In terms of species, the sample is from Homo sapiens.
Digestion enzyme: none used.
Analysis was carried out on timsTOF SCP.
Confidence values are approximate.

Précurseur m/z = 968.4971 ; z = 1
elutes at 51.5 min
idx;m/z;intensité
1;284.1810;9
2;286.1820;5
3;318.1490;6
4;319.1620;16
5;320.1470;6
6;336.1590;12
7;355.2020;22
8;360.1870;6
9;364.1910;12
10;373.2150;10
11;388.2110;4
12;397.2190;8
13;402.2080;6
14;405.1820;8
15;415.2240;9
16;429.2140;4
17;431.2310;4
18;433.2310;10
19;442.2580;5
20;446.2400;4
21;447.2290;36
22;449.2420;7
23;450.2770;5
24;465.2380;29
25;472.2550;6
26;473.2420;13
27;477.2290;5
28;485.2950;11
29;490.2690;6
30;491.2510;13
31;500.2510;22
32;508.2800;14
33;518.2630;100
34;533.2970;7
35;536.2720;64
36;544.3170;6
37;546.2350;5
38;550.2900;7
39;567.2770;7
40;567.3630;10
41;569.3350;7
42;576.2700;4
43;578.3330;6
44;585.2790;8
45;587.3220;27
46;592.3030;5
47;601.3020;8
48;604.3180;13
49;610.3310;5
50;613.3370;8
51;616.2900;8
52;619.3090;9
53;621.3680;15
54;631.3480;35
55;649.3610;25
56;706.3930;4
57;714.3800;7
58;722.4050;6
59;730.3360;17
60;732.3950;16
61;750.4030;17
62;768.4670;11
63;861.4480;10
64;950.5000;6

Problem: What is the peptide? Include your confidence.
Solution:
1. SLYTALTEA: 0.99

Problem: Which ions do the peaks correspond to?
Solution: 518.2630 -> b5-H2O, 536.2720 -> b5, 447.2290 -> b4-H2O, 631.3480 -> b6-H2O, 465.2380 -> b4, 649.3610 -> b6, 750.4030 -> b7, 732.3950 -> b7-H2O, 621.3680 -> a6, 508.2800 -> a5, 336.1590 -> internal-YTA, 364.1910 -> b3, 433.2310 -> y4, 861.4480 -> b8-H2O, 415.2240 -> y4-H2O, 449.2420 -> internal-LYTA, 950.5000 -> p-H2O, 722.4050 -> a7, 318.1490 -> internal-YTA-H2O, 320.1470 -> y3, 286.1820 -> internal-TAL

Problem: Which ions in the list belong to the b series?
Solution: b3, b4, b5, b6 and b7.

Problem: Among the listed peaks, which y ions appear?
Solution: y3 and y4.

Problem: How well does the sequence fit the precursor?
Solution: +3.7 ppm, based on a calculated m/z of 968.4935.